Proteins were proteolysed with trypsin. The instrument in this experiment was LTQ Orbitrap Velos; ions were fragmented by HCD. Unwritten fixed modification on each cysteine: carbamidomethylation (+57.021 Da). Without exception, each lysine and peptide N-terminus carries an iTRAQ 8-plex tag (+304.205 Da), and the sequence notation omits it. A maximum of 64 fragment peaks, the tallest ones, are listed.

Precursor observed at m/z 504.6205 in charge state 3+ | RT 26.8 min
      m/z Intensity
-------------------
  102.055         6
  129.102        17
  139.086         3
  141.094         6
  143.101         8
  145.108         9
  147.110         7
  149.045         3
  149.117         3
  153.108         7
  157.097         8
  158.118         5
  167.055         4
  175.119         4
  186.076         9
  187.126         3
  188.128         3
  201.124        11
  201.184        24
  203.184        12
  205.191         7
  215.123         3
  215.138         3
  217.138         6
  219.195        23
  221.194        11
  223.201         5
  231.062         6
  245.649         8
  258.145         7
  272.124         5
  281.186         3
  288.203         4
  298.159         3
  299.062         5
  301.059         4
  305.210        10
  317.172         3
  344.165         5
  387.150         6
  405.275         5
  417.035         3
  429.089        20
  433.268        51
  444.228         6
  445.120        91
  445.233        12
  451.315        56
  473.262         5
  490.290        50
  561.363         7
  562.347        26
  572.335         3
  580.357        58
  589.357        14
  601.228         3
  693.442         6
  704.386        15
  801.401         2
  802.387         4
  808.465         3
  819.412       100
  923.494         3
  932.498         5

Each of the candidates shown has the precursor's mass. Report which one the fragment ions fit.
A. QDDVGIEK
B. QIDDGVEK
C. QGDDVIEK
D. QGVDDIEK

(D)

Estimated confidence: near certain
Interpreted peaks: 451.315: y1; 580.357: y2; 693.442: y3; 808.465: y4; 923.494: y5; 433.268: b1; 490.290: b2; 589.357: b3; 704.386: b4; 819.412: b5; 932.498: b6; 562.347: y2-H2O; 473.262: b2-NH3; 572.335: b3-NH3; 801.401: b5-H2O; 802.387: b5-NH3; 405.275: a1; 561.363: a3; 129.102: GV-CO internal; 157.097: GV internal; 231.062: DD internal; 272.124: GVD internal; 387.150: GVDD internal; 102.055: imm. E; 305.210: tag ion